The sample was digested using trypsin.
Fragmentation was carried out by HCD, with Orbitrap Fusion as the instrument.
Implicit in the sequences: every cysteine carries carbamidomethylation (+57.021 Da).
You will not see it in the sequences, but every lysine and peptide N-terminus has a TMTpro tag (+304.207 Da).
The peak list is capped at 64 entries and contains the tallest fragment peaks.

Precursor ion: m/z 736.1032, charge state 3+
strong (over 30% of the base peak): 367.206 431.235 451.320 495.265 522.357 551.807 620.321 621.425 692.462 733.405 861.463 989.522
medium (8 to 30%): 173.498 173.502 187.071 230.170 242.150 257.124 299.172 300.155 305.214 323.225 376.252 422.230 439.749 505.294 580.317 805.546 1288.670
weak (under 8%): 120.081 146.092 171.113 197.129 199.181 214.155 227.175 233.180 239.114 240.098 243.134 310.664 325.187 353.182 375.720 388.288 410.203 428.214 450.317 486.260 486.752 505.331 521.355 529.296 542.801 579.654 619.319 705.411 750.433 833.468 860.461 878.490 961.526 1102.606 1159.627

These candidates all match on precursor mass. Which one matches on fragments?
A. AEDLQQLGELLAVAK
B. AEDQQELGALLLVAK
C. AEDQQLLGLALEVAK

Answer: A
A count of matched b and y ions gives 14 for A, 6 for B and 9 for C.

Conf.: firm
Matched peaks:
| m/z | ion |
|---|---|
| 171.11 | internal LG |
| 187.07 | internal GE |
| 199.18 | internal LL-CO |
| 214.16 | internal LQ-CO |
| 227.18 | internal LL |
| 242.15 | internal LQ |
| 243.13 | internal EL |
| 257.12 | internal QQ |
| 299.17 | internal QLG |
| 300.16 | internal LGE |
| 305.21 | whole tag |
| 376.25 | b1 |
| 428.21 | internal QLGE |
| 451.32 | y1 |
| 505.29 | b2 |
| 505.33 | y2-NH3 |
| 522.36 | y2 |
| 620.32 | b3 |
| 621.43 | y3 |
| 692.46 | y4 |
| 705.41 | a4 |
| 733.41 | b4 |
| 805.55 | y5 |
| 833.47 | a5 |
| 861.46 | b5 |
| 961.53 | a6 |
| 989.52 | b6 |
| 1102.61 | b7 |
| 1159.63 | b8 |
| 1288.67 | b9 |